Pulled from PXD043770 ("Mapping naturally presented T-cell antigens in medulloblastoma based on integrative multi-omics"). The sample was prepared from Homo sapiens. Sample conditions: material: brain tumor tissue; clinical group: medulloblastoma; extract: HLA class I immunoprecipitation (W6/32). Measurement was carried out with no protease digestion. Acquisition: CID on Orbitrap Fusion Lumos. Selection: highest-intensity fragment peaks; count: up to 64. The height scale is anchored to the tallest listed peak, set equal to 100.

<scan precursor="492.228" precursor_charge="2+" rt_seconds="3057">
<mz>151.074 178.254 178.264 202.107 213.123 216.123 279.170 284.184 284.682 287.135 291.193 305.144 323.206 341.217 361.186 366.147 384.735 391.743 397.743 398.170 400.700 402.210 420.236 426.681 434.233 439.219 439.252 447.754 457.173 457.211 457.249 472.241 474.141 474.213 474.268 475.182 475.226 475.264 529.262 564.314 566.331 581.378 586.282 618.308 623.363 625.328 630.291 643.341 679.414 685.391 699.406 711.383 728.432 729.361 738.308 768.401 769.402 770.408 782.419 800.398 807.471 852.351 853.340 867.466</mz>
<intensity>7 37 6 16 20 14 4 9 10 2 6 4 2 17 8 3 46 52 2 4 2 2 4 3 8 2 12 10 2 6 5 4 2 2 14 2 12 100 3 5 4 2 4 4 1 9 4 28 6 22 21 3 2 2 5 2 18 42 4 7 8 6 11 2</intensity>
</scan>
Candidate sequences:
#1 YAYGGPENL, 0.90
Mods: none
Elemental formula: C45H62N10O15
Protein: Fibrocystin-L (PKHD1L1, Q86WI1)
Location: 1519-1527
Neutral mass: 982.441 Da
Order taken from the database: Y1-Y3, P6-E7
Ion assignments:
mz,ion
398.170,b3
472.241,y4
529.262,y5
586.282,y6
738.308,b7
852.351,b8